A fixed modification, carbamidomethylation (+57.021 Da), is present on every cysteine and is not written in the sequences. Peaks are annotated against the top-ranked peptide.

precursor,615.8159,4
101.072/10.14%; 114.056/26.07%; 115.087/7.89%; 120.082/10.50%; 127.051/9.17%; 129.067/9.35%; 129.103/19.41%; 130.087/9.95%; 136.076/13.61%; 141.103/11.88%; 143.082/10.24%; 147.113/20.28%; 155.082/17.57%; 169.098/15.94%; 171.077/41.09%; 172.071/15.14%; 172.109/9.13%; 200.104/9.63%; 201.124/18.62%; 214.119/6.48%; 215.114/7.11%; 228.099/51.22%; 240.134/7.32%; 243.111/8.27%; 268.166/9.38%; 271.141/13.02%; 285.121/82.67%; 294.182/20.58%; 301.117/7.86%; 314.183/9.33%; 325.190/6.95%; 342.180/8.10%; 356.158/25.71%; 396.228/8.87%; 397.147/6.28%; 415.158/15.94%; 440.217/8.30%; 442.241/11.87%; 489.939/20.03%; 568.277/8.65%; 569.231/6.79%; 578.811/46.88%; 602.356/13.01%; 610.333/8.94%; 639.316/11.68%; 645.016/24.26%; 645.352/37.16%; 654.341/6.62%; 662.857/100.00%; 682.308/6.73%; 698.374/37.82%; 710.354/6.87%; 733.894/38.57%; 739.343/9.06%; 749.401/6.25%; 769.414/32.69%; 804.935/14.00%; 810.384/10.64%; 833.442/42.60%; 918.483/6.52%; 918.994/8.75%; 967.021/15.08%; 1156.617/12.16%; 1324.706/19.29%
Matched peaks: 147.113 = y(1) | 294.182 = y(2) | 1156.617 = y(9) | 578.811 = y(9)++ | 1324.706 = y(11) | 662.857 = y(11)++ | 442.241 = y(11)+++ | 698.374 = y(12)++ | 733.894 = y(13)++ | 769.414 = y(14)++ | 804.935 = y(15)++ | 833.442 = y(16)++ | 967.021 = y(19)++ | 645.016 = y(19)+++ | 114.056 = b(1) | 171.077 = b(2) | 228.099 = b(3) | 285.121 = b(4) | 356.158 = b(5) | 129.103 = y(1)-H2O | 130.087 = y(1)-NH3 | 654.341 = y(11)-NH3++ | 143.082 = a(2) | 200.104 = a(3) | 101.072 = internal-GA-CO | 129.067 = internal-GA | 141.103 = internal-AP-CO | 155.082 = internal-PG | 169.098 = internal-AP | 172.071 = internal-GGG | 214.119 = internal-AAA | 240.134 = internal-AAP | 243.111 = internal-GGGA | 268.166 = internal-PGL | 271.141 = internal-GAAA | 301.117 = internal-GAGD | 325.190 = internal-PGLG | 396.228 = internal-PGLGA | 120.082 = imm(F) | 645.352 = y(19)+++ isotope
Candidates:
1) (ac)-AGGGAGDPGLGAAAAPAPETREHLFK	99%
Modified residues: acetylation on the N-terminus; Molecular formula: C107H166N32O35; Calculated mass: 2459.2193 Da; Error: +6.2 ppm; Share of listed intensity explained: 79%; From protein: Ras-related protein Rab-32 (RAB32, Q13637); Residues: 2-27; Protein's organism: Homo sapiens; Precursor neutral mass: 2459.234 Da; Order taken from the database: G6-D7, P8-L10, P16-A17, P18-L24

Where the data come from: Organism of origin: Homo sapiens. Experimental condition: material: colorectal tissue, microdissected cells (FFPE); clinical group: adenoma. The digestion used trypsin. Fragment ions were generated by HCD.